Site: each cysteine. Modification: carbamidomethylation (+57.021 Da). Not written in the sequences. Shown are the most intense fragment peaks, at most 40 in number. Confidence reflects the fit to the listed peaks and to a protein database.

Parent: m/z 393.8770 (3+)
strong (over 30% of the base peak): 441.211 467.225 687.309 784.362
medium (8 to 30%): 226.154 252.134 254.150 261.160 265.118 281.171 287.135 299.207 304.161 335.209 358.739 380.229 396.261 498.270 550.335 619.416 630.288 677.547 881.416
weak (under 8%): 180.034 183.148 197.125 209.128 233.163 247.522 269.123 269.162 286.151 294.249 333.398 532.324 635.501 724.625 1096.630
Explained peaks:
mz,ion
304.161,y2 +ER
467.225,y3 +Y
630.288,y4 +Y
687.309,y5 +G
784.362,y6 +P
881.416,y7 +P
441.211,y7(2+)
299.207,b3 +GIK
396.261,b4 +P
550.335,b6 +PG
286.151,y2-18
287.135,y2-17
532.324,b6-18
226.154,int KP
252.134,int PPG
380.229,int KPPG
Peptide: GIKPPGYYER
Confidence in the match: 0.99
Modified residues: none
Calculated mass: 1178.6084 Da
Explained intensity: 74%
Bonds covered: 6 of 9
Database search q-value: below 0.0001
Measured neutral mass: 1178.609 Da
Residues the ladder does not order: G1-K3, E9-R10

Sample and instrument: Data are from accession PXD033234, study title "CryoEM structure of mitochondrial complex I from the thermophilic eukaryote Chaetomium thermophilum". Sample: Thermochaetoides thermophila. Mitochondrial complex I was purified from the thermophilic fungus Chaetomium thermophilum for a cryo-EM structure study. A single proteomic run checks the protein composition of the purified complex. Sample details: material: purified mitochondrial complex I. Cleavage enzyme: trypsin. The fragmentation method was HCD, and the measurements were made on Orbitrap Fusion Lumos.